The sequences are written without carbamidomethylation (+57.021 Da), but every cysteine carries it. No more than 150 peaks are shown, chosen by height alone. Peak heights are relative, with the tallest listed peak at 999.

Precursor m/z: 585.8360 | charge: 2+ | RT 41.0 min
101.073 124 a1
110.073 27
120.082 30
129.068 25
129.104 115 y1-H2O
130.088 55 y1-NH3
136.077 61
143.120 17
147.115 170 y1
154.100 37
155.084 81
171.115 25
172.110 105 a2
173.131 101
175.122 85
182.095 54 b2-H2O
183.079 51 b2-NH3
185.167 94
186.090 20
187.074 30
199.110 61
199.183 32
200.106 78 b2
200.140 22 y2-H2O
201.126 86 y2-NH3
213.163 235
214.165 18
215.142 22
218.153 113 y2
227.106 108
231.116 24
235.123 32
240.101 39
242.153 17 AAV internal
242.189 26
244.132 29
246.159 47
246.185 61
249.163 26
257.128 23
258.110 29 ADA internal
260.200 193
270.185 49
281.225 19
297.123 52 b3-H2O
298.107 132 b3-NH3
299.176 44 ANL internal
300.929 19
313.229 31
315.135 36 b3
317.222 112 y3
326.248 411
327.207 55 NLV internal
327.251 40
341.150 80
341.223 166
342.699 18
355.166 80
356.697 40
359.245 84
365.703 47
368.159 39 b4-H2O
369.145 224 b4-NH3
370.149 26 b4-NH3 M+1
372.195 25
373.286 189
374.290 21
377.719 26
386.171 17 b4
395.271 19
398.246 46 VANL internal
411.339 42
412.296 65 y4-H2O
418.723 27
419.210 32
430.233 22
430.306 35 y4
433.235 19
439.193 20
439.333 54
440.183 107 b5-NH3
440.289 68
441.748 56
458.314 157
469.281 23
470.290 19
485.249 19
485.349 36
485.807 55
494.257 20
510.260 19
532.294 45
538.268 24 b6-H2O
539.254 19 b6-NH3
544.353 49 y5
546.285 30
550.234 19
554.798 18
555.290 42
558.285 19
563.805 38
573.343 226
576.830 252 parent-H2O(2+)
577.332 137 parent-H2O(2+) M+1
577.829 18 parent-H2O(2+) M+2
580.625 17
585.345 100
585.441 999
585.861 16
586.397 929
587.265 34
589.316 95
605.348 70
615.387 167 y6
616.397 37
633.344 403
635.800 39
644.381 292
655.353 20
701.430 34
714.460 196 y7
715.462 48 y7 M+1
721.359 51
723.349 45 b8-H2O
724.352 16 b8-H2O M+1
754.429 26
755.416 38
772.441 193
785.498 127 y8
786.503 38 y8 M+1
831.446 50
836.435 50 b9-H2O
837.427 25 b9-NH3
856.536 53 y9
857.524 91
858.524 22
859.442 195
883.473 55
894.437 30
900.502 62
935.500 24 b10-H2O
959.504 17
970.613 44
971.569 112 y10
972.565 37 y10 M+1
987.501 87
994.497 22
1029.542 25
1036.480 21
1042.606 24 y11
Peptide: QADAAVANLVAK
Confidence in the match: near certain
Chemical formula: C50H87N15O17
Explained intensity: 30%
Species: Carnobacterium maltaromaticum
Order taken from the database: none

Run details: Sample details: material: bacterial cells; medium: meat simulation medium; time: exponential growth phase. Proteolysis was carried out with trypsin. Instrument: Q Exactive HF-X; fragmentation: HCD.